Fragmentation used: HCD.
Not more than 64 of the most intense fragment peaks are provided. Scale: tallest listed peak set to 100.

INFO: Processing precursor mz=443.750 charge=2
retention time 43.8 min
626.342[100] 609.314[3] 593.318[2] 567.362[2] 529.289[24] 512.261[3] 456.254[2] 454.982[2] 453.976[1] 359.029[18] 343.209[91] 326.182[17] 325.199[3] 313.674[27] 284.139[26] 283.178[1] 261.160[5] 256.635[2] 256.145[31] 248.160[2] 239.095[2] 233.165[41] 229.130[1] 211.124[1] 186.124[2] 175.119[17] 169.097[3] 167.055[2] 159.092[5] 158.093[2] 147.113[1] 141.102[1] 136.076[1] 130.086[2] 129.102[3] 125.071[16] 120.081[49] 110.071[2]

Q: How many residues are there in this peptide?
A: Peptide length = 7 residues.

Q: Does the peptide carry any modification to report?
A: No, none.

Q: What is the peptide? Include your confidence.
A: FLPWPAR (very high, 98%)

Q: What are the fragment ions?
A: [(175.119, "y1"), (343.209, "y3"), (529.289, "y4"), (626.342, "y5"), (313.674, "y5++"), (261.160, "b2"), (158.093, "y1-NH3"), (229.130, "y2-NH3"), (325.199, "y3-H2O"), (326.182, "y3-NH3"), (512.261, "y4-NH3"), (256.635, "y4-NH3++"), (609.314, "y5-NH3"), (233.165, "a2"), (141.102, "int PA-CO"), (169.097, "int PA"), (256.145, "int PW-CO"), (284.139, "int PW"), (120.081, "imm F"), (159.092, "imm W")]

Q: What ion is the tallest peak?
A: That's y5 at m/z 626.342, in other words the last 5 residues (PWPAR), charge 1+.

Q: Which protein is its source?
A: BLOC-2 complex member HPS6 (HPS6, Q86YV9), residues 83 to 89.